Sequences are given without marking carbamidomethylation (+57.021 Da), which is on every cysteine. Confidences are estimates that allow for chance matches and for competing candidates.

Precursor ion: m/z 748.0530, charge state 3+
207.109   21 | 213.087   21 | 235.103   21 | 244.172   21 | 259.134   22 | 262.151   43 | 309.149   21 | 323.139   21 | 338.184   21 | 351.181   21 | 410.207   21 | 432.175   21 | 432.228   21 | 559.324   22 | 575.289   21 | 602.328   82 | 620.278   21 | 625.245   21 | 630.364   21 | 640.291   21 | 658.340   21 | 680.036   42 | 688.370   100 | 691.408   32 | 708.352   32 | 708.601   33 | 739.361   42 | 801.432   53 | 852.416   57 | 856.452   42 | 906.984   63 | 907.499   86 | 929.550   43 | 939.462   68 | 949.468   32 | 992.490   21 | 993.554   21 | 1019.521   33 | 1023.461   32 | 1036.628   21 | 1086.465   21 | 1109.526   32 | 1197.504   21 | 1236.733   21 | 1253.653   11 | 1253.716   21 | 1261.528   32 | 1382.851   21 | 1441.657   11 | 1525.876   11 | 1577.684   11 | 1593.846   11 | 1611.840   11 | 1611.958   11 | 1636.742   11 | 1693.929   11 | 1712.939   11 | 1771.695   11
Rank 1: M(ox)GPGATTGGDKPNLKIESTPVR - 0.90
PTMs: oxidation on M1
Elemental formula: C94H160N28O33S
Explained intensity: 24%
Bond coverage: 8 of 21
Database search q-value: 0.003
Measured neutral mass: 2241.137 Da
What each peak is:
m/z 559.324: y5+
m/z 688.370: y6+
m/z 801.432: y7+
m/z 929.550: y8+
m/z 1253.716: y11+
m/z 691.408: y12++
m/z 906.984: y17++
m/z 680.036: y20+++
m/z 1593.846: y15-NH3+
m/z 1693.929: y16-H2O+

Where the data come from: The sample was obtained from Cyprinus carpio. Recorded for this sample: material: skin mucus; treatment: Ichthyophthirius multifiliis exposure by cohabitation; time: 9 days post-exposure; group: exposed 9 days. Peptides were produced with trypsin as the protease. Instrument of acquisition: TripleTOF 5600.